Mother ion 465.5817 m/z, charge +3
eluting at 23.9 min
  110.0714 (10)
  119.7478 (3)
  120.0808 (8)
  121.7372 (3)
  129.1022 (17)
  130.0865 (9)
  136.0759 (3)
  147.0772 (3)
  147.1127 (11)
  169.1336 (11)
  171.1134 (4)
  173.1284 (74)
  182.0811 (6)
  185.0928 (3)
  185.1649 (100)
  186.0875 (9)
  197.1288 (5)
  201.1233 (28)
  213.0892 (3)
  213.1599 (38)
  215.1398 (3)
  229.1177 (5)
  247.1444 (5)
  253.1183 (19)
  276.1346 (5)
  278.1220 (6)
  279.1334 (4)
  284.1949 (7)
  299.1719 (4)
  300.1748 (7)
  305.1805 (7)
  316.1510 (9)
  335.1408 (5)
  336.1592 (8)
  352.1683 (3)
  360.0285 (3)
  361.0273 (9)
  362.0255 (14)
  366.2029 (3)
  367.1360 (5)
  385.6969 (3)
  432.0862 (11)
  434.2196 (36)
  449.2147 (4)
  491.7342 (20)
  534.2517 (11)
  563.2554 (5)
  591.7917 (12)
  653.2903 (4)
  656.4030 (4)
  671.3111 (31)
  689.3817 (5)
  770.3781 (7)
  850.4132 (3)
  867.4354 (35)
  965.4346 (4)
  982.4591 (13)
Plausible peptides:
1) VISIDPVHNDSAK [0.99]
Modified residues: none
Calculated monoisotopic mass: 1393.7201 Da
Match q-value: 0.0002
Observed mass: 1393.723 Da
Peak annotations: immonium H 110.0714 | y_1-H2O 129.1022 | y_1-NH3 130.0865 | y_1 147.1127 | PV-CO internal 169.1336 | DP-CO internal 185.0928 | a_2 185.1649 | PV internal 197.1288 | y_2-NH3 201.1233 | DP internal 213.0892 | b_2 213.1599 | ID internal 229.1177 | y_3 305.1805 | SID internal 316.1510 | y_6^2+ 336.1592 | HND internal 367.1360 | y_7^2+ 385.6969 | y_8^2+ 434.2196 | DPVH internal 449.2147 | y_9^2+ 491.7342 | y_5 534.2517 | PVHND internal 563.2554 | y_11^2+ 591.7917 | y_6 671.3111 | y_7 770.3781 | y_8-NH3 850.4132 | y_8 867.4354 | y_9-NH3 965.4346 | y_9 982.4591

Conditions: The peptides result from digestion with trypsin. Fragment spectra were generated by HCD and measured on Q Exactive.